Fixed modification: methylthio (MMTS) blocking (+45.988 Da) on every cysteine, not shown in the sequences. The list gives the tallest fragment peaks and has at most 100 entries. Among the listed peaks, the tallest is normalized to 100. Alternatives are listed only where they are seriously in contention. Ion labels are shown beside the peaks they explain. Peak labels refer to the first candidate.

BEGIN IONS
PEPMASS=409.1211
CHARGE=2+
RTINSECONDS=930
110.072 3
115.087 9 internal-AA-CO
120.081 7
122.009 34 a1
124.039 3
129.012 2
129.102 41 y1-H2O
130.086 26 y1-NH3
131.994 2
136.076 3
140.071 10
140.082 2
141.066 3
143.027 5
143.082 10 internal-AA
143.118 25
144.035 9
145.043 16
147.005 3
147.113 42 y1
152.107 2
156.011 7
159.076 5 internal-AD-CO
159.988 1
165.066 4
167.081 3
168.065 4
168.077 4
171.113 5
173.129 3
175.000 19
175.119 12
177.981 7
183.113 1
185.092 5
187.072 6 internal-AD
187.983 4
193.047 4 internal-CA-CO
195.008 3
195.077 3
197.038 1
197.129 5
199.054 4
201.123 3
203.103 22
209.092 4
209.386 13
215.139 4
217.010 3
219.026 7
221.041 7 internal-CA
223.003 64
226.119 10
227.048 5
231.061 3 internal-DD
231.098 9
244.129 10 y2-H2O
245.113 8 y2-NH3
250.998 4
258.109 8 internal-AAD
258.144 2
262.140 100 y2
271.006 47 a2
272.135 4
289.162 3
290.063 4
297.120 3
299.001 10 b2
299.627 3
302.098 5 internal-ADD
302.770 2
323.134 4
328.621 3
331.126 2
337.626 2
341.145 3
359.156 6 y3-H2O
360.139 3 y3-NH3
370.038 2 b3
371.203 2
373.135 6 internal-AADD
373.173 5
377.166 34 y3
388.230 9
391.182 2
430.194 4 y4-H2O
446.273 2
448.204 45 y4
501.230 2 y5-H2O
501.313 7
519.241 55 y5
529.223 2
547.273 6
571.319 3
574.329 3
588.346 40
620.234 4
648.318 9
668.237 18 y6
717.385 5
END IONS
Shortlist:
1. CCAADDK | 99%
Mods: only the fixed ones | Chemical formula: C28H48N8O12S4 | Calculated monoisotopic mass: 816.2275 Da | Matched intensity: 54% | Backbone bonds with an ion: 6 of 6 | Protein match: Albumin (ALB, P02769) | Residues: 581-587 | Organism: Bos taurus | Precursor neutral mass: 816.228 Da

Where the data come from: Organisms in this study: Caenorhabditis elegans and Homo sapiens. Anti-HA immunoprecipitation, glycine elution; FASP (worms) or S-Trap (HEK293) trypsin digestion, C18 desalting; nanoLC C18 reversed-phase, data-dependent acquisition on Q Exactive HF (HCD) or Orbitrap Fusion (CID, ion trap); Proteome Discoverer/Mascot search. Experimental condition: strain: HEK293; material: cells; extract: anti-HA immunoprecipitate; method: Q Exactive HF, HCD. Peptides were generated by digestion with trypsin. Fragmentation technique: HCD.